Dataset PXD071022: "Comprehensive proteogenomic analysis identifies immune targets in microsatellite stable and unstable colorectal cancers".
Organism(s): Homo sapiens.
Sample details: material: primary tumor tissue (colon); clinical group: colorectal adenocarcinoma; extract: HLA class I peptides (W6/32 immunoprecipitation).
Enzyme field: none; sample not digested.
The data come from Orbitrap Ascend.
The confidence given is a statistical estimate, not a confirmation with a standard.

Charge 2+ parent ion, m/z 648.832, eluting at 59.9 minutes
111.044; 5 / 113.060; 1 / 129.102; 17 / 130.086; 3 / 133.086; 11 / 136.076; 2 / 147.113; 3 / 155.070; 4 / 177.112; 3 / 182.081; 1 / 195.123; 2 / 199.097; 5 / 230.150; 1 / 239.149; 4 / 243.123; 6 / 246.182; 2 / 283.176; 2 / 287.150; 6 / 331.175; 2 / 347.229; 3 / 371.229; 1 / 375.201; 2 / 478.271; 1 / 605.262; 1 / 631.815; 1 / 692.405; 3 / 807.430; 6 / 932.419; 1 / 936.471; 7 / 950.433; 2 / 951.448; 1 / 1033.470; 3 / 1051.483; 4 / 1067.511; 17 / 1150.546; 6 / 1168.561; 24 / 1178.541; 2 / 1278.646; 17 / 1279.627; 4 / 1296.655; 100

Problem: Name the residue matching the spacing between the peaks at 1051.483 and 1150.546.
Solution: The distance between the peaks is 99.063, which fits the residue mass of valine (V), 99.068.

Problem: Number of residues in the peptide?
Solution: Length: 11 residues.

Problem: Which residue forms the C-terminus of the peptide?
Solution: K, that is, lysine.

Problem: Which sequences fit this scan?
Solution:
1) KTMEDTLMTVK [99%]

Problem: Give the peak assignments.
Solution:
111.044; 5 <n/a> / 113.060; 1 <n/a> / 129.102; 17 <y1-H2O> / 130.086; 3 <y1-NH3> / 133.086; 11 <n/a> / 136.076; 2 <n/a> / 147.113; 3 <y1> / 155.070; 4 <n/a> / 177.112; 3 <n/a> / 182.081; 1 <n/a> / 195.123; 2 <n/a> / 199.097; 5 <n/a> / 230.150; 1 <b2> / 239.149; 4 <n/a> / 243.123; 6 <n/a> / 246.182; 2 <y2> / 283.176; 2 <n/a> / 287.150; 6 <n/a> / 331.175; 2 <n/a> / 347.229; 3 <y3> / 371.229; 1 <n/a> / 375.201; 2 <n/a> / 478.271; 1 <y4> / 605.262; 1 <b5> / 631.815; 1 <n/a> / 692.405; 3 <y6> / 807.430; 6 <y7> / 932.419; 1 <b8-H2O> / 936.471; 7 <y8> / 950.433; 2 <b8> / 951.448; 1 <n/a> / 1033.470; 3 <b9-H2O> / 1051.483; 4 <b9> / 1067.511; 17 <y9> / 1150.546; 6 <b10> / 1168.561; 24 <y10> / 1178.541; 2 <n/a> / 1278.646; 17 <n/a> / 1279.627; 4 <n/a> / 1296.655; 100 <precursor>

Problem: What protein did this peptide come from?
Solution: Arfaptin-2 (ARFIP2, P53365), residues 216 to 226.

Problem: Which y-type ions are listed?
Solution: y1, y2, y3, y4, y6, y7, y8, y9 and y10.

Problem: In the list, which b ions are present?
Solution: b2, b5, b8, b9 and b10.